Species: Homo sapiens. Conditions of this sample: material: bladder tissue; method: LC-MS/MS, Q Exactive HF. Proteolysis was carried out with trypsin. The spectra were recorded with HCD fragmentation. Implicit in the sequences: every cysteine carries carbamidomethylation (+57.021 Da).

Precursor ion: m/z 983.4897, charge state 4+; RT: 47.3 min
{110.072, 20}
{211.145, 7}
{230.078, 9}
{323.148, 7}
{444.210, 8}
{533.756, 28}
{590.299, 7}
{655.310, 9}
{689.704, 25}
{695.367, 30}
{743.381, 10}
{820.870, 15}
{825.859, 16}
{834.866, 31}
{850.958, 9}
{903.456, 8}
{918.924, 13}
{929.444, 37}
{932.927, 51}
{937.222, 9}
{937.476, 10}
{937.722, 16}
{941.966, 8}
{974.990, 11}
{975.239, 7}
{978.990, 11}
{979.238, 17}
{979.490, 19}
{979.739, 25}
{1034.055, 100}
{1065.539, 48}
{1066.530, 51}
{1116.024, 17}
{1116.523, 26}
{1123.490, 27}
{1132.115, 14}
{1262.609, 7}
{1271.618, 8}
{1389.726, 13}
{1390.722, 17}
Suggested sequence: GQHHQQQQAAGGSESHPVPPTAPLTPLLHGEGASQQPR
P(correct): 60%
Competing matches: something else, 40%
Neutral mass: 3929.930 Da
Fragment ions:
1034.055: y20 2+
932.927: b18 2+
929.444: y9
834.866: b16 2+
695.367: y13 2+
533.756: y10 2+
1116.523: b22 2+ iso1
979.739: prec-NH3 4+ iso2
689.704: y20 3+
110.072: imm(H)
979.490: prec-NH3 4+ iso1
1390.722: y13 iso1
979.238: prec-NH3 4+
1116.024: b22 2+
825.859: b16-H2O 2+
937.722: y36 4+ iso2
1132.115: y22 2+
1389.726: y13
978.990: prec-H2O 4+
937.476: y36 4+ iso1
743.381: y7
850.958: y16 2+
937.222: y36 4+
1271.618: b25 2+
590.299: y11 2+
1262.609: b25-H2O 2+
323.148: b3
211.145: internal PL